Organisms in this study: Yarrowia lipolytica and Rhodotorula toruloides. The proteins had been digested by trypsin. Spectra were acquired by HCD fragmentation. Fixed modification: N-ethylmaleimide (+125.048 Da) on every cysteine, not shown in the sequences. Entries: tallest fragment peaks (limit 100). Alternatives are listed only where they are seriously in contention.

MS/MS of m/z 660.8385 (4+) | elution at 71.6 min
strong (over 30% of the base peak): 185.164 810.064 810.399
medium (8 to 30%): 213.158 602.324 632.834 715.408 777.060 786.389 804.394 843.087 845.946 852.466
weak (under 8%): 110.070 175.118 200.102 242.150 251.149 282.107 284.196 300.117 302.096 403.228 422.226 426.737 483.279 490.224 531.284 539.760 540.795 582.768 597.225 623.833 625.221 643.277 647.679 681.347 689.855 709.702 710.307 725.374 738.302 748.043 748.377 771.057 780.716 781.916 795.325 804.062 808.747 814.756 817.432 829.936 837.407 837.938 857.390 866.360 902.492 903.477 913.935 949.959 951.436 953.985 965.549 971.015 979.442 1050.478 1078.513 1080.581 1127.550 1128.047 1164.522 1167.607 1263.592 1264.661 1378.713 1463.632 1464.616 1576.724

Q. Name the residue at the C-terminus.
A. Arginine, i.e. R.

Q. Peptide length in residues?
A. 25 residues in total.

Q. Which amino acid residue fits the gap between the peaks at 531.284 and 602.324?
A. The distance between the peaks is 71.040, which fits the residue mass of alanine (A), 71.037.

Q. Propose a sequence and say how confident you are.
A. LVADDADHLGALANPSDIHLAQLDR
Confidence: confident
Also possible: none close

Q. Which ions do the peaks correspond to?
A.
810.399  y(23)+++ isotope
810.064  y(23)+++
185.164  a(2)+
213.158  b(2)+
632.834  y(11)++
843.087  y(24)+++
715.408  y(6)+
602.324  y(5)+
852.466  y(7)+
786.389  y(22)+++
845.946  y(16)++
1264.661  y(11)+
748.377  y(21)+++ isotope
725.374  y(13)++
426.737  y(7)++
483.279  y(8)++
175.118  y(1)+
681.347  y(12)-NH3++
110.070  imm H
200.102  internal AQ
1080.581  y(9)+
647.679  y(18)+++
689.855  y(12)++
748.043  y(21)+++
300.117  internal PSD
1078.513  b(11)+
902.492  y(17)++
781.916  y(14)++
531.284  y(4)+
965.549  y(8)+
817.432  y(15)++
1167.607  y(10)+
709.702  y(20)+++
251.149  internal HL
971.015  y(18)++
540.795  y(9)++
422.226  y(11)+++
403.228  y(3)+
282.107  internal PSD-H2O
1378.713  y(12)+
242.150  internal QL
284.196  b(3)+
623.833  y(11)-H2O++
539.760  b(11)++
302.096  internal ADD